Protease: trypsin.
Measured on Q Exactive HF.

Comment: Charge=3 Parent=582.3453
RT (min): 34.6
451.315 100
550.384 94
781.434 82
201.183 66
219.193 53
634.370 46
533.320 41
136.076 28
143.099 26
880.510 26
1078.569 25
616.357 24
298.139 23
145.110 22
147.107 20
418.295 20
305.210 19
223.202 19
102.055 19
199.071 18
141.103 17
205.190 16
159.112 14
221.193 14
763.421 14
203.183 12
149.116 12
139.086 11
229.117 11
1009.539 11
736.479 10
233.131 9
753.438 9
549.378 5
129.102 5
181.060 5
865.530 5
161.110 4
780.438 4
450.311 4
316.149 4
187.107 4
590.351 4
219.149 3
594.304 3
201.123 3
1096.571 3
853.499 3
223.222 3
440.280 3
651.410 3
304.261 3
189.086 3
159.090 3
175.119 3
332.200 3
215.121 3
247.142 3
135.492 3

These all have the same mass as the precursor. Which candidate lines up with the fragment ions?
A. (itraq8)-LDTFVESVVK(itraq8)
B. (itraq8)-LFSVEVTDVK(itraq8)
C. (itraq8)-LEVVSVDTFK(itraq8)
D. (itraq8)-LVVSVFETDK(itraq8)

Choice A, (itraq8)-LDTFVESVVK(itraq8).

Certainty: firm
Ion assignments:
imm E: 102.055
internal SV-CO: 159.112
internal SV: 187.107
internal VE-CO: 201.123
internal FV-CO: 219.149
internal VE: 229.117
internal FV: 247.142
internal VES-H2O: 298.139
tag ion: 305.210
internal VES: 316.149
b1: 418.295
y1: 451.315
b2: 533.320
y2: 550.384
b3-H2O: 616.357
b3: 634.370
y4: 736.479
a4: 753.438
b4-H2O: 763.421
b4: 781.434
y5: 865.530
b5: 880.510
b6: 1009.539
b7-H2O: 1078.569
b7: 1096.571